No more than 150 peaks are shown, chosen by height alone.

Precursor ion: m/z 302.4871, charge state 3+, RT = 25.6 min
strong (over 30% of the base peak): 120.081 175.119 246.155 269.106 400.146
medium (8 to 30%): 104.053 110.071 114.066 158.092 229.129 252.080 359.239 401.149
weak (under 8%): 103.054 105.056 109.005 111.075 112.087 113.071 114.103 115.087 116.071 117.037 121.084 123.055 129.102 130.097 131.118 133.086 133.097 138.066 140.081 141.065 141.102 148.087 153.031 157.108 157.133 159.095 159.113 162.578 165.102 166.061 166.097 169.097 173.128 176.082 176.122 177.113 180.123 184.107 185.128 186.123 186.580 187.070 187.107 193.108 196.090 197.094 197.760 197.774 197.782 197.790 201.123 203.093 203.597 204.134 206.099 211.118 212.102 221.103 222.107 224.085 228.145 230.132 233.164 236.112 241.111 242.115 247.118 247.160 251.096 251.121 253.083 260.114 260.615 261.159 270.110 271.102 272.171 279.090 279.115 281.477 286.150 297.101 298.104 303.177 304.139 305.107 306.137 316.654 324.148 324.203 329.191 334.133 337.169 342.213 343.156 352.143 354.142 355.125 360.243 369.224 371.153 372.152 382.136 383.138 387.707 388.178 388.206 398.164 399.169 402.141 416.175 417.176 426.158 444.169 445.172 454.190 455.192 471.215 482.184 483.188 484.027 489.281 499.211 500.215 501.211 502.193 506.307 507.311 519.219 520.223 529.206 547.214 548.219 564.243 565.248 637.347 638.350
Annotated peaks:
* 246.155 = y2
* 269.106 = b2
* 400.146 = b3
* 120.081 = Imm-F
* 175.119 = y1
* 359.239 = y3
* 229.129 = y2-NH3
* 110.071 = Imm-H
* 158.092 = y1-NH3
* 104.053 = Imm-M
* 401.149 = b3 isotope
* 506.307 = y4
* 270.110 = b2 isotope
* 382.136 = b3-H2O
* 241.111 = a2
* 247.160 = y2 isotope
* 519.219 = a4
* 637.347 = y5
* 547.214 = b4
* 233.164 = FI-CO internal
* 121.084 = Imm-F isotope
* 360.243 = y3 isotope
* 416.175 = HMF internal
* 112.087 = Imm-R-NH3
* 507.311 = y4 isotope
* 185.128 = IA internal
* 176.122 = y1 isotope
* 548.219 = b4 isotope
* 342.213 = y3-NH3
* 251.096 = b2-H2O
* 387.707 = y6++
* 157.133 = IA-CO internal
* 251.121 = MF-CO internal
* 638.350 = y5 isotope
* 157.108 = y1-H2O
* 228.145 = y2-H2O
* 230.132 = y2-NH3 isotope
* 383.138 = b3-H2O isotope
* 520.223 = a4 isotope
* 261.159 = FI internal
* 180.123 = y3++
* 279.115 = MF internal
* 111.075 = Imm-H isotope
* 159.095 = y1-NH3 isotope
* 105.056 = Imm-M isotope
* 242.115 = a2 isotope
* 529.206 = b4-H2O
* 388.206 = y6++ isotope
* 489.281 = y4-NH3
* 417.176 = HMF internal isotope
* 372.152 = a3
First choice: MHMFIAR
How sure: very high, 99%
PTMs: none | Calculated mass: 904.4411 Da | Intensity explained: 79% | Bond coverage: 6 of 6 | From protein: Zinc finger ZZ-type and EF-hand domain-containing protein 1 (ZZEF1, O43149) | Residues: 1766-1772 | Observed mass: 904.439 Da | Order taken from the database: none

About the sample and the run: Taxonomy: Homo sapiens. Experimental condition: strain: HEK293; material: cells; extract: total proteome; method: SILAC labelling; fraction: 06. enzyme=trypsin. The experiment used HCD for fragmentation.